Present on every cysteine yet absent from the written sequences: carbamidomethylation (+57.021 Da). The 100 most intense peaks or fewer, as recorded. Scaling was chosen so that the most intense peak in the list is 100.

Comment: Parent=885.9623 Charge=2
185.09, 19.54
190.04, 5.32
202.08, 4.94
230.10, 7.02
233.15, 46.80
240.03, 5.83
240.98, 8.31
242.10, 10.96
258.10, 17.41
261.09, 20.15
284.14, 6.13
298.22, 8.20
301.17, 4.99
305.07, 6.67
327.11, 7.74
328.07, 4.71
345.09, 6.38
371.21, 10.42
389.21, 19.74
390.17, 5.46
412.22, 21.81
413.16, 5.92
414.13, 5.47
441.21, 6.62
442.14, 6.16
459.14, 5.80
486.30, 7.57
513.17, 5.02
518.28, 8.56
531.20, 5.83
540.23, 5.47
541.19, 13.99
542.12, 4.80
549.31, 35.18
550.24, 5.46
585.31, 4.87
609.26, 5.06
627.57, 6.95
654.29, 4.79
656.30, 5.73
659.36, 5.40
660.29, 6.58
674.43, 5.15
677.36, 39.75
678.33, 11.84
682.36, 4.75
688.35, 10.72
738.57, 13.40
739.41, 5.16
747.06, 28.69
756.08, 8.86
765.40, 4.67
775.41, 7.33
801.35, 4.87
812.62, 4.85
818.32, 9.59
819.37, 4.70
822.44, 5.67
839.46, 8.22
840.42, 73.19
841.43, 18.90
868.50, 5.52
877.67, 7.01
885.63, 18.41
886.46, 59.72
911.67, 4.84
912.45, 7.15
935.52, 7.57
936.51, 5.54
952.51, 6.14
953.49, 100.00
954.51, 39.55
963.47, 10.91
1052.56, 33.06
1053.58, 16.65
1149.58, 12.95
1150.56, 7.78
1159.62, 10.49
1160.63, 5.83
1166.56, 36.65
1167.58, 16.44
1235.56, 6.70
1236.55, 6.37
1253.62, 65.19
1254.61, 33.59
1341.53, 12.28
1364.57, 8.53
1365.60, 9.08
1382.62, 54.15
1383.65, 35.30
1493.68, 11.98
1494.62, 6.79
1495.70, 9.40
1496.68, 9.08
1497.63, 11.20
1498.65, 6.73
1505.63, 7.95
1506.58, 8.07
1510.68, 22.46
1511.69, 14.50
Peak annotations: y_1 = 185.09, y_2 = 298.22, y_3 = 412.22, y_4 = 549.31, y_5 = 677.36, y_6 = 840.42, y_7 = 953.49, y_8 = 1052.56, y_9 = 1166.56, y_10 = 1253.62, y_11 = 1382.62, y_12 = 1510.68, y_12^2+ = 756.08, b_2 = 261.09, b_3 = 389.21, b_4 = 518.28, b_7 = 818.32, y_4-H2O = 531.20, y_5-H2O = 659.36, y_5-NH3 = 660.29, y_6-H2O = 822.44, y_7-H2O = 935.52, y_9-NH3 = 1149.58, y_10-H2O = 1235.56, y_11-H2O = 1364.57, y_11-NH3 = 1365.60, y_12-NH3 = 1493.68, y_12-H2O^2+ = 747.06, b_3-H2O = 371.21, b_7-NH3 = 801.35, a_2 = 233.15, b_3 isotope = 390.17, y_3 isotope = 413.16, y_4 isotope = 550.24, y_5 isotope = 678.33, b_7 isotope = 819.37, y_6 isotope = 841.43, y_7 isotope = 954.51, y_8 isotope = 1053.58, y_9-NH3 isotope = 1150.56, y_9 isotope = 1167.58, y_10 isotope = 1254.61, y_11 isotope = 1383.65, y_12-NH3 isotope = 1494.62, y_12 isotope = 1511.69
Best candidate: FLQESNVLYQHNLR(+10)
Est. probability: 0.99
Modifications: a heavy SILAC label on R14
Formula: C73[13C]6H121N19[15N]4O23
Calculated monoisotopic mass: 1769.9088 Da
Backbone bonds with an ion: 12 of 13
Protein match: Signal transducer and activator of transcription 3 (STAT3, P40763)
Protein's organism: Homo sapiens
Observed mass: 1769.910 Da
Order not shown by the fragments: F1-L2

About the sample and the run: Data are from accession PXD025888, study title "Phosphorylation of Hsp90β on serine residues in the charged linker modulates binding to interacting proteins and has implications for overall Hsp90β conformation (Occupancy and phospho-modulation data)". Source species: Homo sapiens. The spectra were recorded on Orbitrap Fusion. Expect fragment mass errors of up to 0.5 m/z.